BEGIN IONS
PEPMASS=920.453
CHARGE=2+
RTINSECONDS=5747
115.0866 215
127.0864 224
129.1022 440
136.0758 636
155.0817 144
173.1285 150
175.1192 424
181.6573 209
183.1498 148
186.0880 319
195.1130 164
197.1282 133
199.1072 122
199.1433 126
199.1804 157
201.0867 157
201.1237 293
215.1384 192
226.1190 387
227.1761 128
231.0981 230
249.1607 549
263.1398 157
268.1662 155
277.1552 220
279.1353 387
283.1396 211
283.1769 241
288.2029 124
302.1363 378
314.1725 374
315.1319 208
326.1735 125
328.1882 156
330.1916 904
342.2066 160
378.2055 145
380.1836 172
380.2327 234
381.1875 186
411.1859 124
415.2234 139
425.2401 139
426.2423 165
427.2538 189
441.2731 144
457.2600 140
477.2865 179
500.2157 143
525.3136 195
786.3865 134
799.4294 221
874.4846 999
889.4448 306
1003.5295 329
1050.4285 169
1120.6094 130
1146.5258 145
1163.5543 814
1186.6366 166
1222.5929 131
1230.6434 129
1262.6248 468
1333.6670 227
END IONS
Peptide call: YLTEAVC[+57.0215]EPLGMVTTR
Confidence: 99%
Modifications: carbamidomethylation on C7 | From protein: Conserved protein (Rv2257c, O53531) | Location: 122-137 | Order taken from the database: Y1-L2, P9-T15
What each peak is:
y1 175.1192
y8 874.4846
y9 1003.5295
y10 1163.5543
y11 1262.6248
y12 1333.6670
b2 277.1552
b3 378.2055
y10-17 1146.5258
a2 249.1607
internal-PLG 268.1662
internal-TEA 302.1363
internal-C[+57.0215]EPL 500.2157
Y immonium 136.0758

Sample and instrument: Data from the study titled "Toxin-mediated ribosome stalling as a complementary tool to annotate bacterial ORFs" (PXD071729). The sample was prepared from Mycobacterium tuberculosis H37Rv. The study uses induction of the ribosome-stalling toxin VapC4 in Mycobacterium tuberculosis to find newly synthesized proteins and help annotate open reading frames. A vapC4 expression plasmid was induced (or not) with anhydrotetracycline in a parental strain and a vapBC4 deletion strain, and nascent proteins were labelled and enriched. Digestion protease: trypsin. The data come from Orbitrap Eclipse.